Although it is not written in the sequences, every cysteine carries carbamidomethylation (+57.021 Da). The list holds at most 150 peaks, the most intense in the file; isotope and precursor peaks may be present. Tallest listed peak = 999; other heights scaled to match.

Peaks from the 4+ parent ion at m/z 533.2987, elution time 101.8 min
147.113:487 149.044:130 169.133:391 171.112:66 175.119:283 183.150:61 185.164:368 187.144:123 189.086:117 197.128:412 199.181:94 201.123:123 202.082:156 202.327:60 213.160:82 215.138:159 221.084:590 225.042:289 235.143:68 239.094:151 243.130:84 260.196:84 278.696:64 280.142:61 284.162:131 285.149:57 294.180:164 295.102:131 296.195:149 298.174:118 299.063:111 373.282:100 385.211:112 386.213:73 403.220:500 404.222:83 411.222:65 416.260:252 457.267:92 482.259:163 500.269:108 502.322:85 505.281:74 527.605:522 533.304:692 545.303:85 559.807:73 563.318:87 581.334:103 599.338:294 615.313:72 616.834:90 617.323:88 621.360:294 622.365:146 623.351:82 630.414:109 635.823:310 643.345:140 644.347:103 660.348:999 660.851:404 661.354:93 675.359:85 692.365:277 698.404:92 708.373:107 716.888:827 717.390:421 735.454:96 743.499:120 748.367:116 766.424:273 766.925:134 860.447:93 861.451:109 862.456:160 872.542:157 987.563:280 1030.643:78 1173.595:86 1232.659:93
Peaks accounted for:
147.11  y(1) +K
260.20  y(2) +I
373.28  y(3) +L
187.14  y(3)++
502.32  y(4) +E
630.41  y(5) +K
743.50  y(6) +I
872.54  y(7) +E
987.56  y(8) +D
559.81  y(9)++ +M
1232.66  y(10) +N
616.83  y(10)++
660.35  y(11)++ +S
716.89  y(12)++ +I
766.42  y(13)++ +V
189.09  b(2) +ST
403.22  b(4) +LT
500.27  b(5) +P
599.34  b(6) +V
698.40  b(7) +V
708.37  y(12)-NH3++
284.16  b(3)-H2O
385.21  b(4)-H2O
482.26  b(5)-H2O
581.33  b(6)-H2O
169.13  internal PV-CO
185.16  internal VI-CO
197.13  internal PV
201.12  internal IS
202.08  internal SN
213.16  internal VI
215.14  internal TL
296.20  internal PVV
298.17  internal TPV
404.22  b(4) isotope
660.85  y(11)++ isotope
661.35  y(11)++ 2nd isotope
717.39  y(12)++ isotope
766.93  y(13)++ isotope
Peptide: STLTPVVISNMDEIKELIK
Match confidence: 0.99
Mods: none
Molecular formula: C94H164N22O31S
Precursor mass error: +0.2 ppm
Stretches of unproven order: S1-T2, L3-T4

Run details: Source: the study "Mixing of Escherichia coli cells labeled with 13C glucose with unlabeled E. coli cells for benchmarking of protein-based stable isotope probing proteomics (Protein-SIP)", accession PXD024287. The origin of the sample is Escherichia coli. Benchmark for protein-based stable isotope probing (Protein-SIP) algorithms. Escherichia coli was grown to near-complete labeling on M9 glucose in which 1% or 10% of the glucose was single-carbon (13C2) or fully labeled (13C1-6) 13C glucose, in triplicate cultures. Labeled cells were then mixed with unlabeled cells at fixed ratios (50% to 99% unlabeled) to test quantification of partial labeling. The sample: strain: K-12; material: cell pellet; medium: M9 minimal medium with glucose. Enzymatic digestion was performed using trypsin. Peptides were fragmented with HCD and the spectra were recorded on Q Exactive Plus.